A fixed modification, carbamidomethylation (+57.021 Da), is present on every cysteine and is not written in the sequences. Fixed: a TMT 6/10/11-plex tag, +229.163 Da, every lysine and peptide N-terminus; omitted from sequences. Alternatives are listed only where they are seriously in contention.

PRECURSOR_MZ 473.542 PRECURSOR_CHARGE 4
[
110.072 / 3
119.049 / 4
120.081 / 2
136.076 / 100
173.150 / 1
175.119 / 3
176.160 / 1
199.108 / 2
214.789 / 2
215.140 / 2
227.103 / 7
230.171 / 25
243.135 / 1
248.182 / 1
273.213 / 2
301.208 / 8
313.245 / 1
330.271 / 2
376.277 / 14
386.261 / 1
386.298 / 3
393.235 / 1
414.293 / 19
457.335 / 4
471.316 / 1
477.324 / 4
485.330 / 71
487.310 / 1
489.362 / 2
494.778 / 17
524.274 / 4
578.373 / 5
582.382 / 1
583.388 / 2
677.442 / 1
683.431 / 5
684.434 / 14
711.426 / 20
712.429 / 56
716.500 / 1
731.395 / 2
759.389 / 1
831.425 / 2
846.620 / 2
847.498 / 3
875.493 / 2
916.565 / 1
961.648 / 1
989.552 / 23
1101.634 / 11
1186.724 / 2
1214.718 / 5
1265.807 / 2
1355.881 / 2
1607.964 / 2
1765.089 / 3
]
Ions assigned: 230.17 cleaved tag, 494.78 b5++, 376.28 y1+, 1101.63 b6+, 578.37 y3+, 1214.72 b7+, 477.32 y2+, 1186.72 a7+, 677.44 y4+
What it could be:
1. NDKGDIIVTTK (probable)
Modifications: only the fixed ones | Elemental formula: C75[13C]12H150N17[15N]3O25 | Calculated monoisotopic mass: 1890.1395 Da | Intensity explained: 17% | Cleavages seen: 6 of 10 | Protein match: Exocyst complex component 2 (EXOC2, Q96KP1) | Taxon: Homo sapiens | Precursor neutral mass: 1890.139 Da | Stretches of unproven order: N1-D5

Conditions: The sample originates from Homo sapiens. Conditions of this sample: strain: iPSC line with NKX2-1 GFP and SFTPC tdTomato reporters; material: iPSC-derived alveolar epithelial type 2 cells; genotype: doxycycline-inducible KRAS G12D in AAVS1; extract: whole proteome; tmt mix: doxycycline vs vehicle. The protease used was trypsin. Recorded on Q Exactive HF-X. Note that fragments of known charge are reported as if singly charged.